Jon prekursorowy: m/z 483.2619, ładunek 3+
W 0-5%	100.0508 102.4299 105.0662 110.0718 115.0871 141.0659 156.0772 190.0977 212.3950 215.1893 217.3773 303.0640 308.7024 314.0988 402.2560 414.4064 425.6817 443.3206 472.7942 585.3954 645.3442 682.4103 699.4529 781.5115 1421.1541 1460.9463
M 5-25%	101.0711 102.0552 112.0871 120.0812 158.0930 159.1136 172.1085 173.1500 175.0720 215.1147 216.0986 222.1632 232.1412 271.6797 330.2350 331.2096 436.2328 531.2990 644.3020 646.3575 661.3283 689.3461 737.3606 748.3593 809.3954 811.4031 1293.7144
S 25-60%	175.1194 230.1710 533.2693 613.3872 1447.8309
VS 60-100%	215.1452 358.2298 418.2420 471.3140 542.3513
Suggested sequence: (tmt)-QIAASSQDSVGR, probability 99%
Calculated monoisotopic mass: 1446.7630 Da
Share of listed intensity explained: 67%
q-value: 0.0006
Taxon: Homo sapiens
Precursor neutral mass: 1446.764 Da
Stretches of unproven order: none
Peak annotations:
101.0711  imm(Q)
112.0871  imm(R-NH3)
158.0930  y1-NH3
175.0720  int SS
175.1194  y1
215.1147  y2-NH3
216.0986  int SQ
230.1710  tag ion
232.1412  y2
330.2350  a1
331.2096  y3
358.2298  b1
418.2420  y4
443.3206  a2
471.3140  b2
533.2693  y5
542.3513  b3
585.3954  a4
613.3872  b4
644.3020  y6-NH3
661.3283  y6
682.4103  b5-H2O
748.3593  y7

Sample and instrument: Material from Homo sapiens was analysed. Conditions of this sample: strain: iPSC line with NKX2-1 GFP and SFTPC tdTomato reporters; material: iPSC-derived alveolar epithelial type 2 cells; genotype: doxycycline-inducible KRAS G12D in AAVS1; extract: whole proteome; tmt mix: doxycycline vs vehicle. The digestion used trypsin. Recorded on Q Exactive HF-X. These are deconvoluted peaks, so an ion of higher charge, the precursor included, can appear at its 1+ m/z.